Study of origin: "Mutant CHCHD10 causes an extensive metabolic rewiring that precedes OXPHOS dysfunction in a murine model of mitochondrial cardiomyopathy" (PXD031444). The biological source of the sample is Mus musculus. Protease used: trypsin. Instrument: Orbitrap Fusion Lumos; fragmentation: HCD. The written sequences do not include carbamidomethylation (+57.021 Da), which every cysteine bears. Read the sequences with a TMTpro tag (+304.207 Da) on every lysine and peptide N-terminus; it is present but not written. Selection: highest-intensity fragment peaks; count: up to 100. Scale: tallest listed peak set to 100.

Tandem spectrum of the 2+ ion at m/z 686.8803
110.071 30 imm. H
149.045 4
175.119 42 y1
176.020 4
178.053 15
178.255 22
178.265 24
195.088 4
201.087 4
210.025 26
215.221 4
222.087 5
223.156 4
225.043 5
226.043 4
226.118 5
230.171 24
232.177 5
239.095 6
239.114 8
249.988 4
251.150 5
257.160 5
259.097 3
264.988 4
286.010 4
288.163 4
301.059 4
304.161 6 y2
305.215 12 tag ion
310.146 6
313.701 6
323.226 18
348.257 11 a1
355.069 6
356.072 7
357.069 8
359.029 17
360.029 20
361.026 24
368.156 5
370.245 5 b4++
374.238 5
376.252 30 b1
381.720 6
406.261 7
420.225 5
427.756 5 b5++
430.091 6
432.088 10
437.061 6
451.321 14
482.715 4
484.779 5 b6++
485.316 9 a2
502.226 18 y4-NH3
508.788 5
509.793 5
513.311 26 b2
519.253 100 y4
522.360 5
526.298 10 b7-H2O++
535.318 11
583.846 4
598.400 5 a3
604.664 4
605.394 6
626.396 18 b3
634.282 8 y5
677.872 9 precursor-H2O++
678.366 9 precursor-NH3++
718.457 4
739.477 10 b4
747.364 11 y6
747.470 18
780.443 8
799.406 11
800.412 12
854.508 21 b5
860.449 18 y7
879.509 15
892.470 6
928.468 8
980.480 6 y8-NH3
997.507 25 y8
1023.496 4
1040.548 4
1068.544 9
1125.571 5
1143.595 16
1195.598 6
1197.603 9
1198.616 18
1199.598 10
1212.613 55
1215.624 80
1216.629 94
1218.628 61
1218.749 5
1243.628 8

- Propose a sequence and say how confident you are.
  AHLLDNTER
Confidence: 99%

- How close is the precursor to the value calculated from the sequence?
  The error is +2.1 ppm relative to the theoretical m/z of 686.8788.

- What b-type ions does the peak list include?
  b1, b2, b3, b4, b5 and b6.

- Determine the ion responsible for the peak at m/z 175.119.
  The identity of the m/z 175.119 peak is y1: the last residue (R), charge 1+.